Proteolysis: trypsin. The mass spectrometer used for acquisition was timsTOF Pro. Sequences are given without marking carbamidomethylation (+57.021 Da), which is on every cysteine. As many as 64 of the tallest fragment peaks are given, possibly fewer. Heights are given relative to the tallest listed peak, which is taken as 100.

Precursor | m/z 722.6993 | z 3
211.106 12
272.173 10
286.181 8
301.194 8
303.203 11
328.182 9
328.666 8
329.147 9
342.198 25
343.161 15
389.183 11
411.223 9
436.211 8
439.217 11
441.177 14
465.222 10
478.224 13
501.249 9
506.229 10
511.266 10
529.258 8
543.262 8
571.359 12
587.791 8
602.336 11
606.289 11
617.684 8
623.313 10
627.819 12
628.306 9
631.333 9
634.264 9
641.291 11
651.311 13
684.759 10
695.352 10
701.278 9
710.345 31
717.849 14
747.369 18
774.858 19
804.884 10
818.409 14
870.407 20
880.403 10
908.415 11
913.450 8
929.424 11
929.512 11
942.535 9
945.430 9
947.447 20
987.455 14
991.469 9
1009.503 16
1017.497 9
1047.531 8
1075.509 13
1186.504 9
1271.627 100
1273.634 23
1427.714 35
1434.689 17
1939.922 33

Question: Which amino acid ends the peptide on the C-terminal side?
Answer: That is arginine (R).

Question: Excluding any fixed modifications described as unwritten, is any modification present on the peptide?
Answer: No, none to report.

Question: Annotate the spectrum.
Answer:
- b3, 342.20
- DIN internal, 343.16
- NYY internal, 441.18
- y8-H2O²⁺, 465.22
- y9-H2O²⁺, 529.26
- y10²⁺, 587.79
- y12²⁺, 717.85
- y6, 747.37
- y7, 818.41
- y8, 947.45
- y9, 1075.51
- y11, 1271.63
- y12, 1434.69
- y16, 1939.92

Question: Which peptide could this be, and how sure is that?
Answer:
1. IIDINYYPVQEAENSNKR, secure

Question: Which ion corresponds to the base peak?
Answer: The peak at m/z 1271.627 is the ion y11, which here means the last 11 residues (PVQEAENSNKR), charge 1+.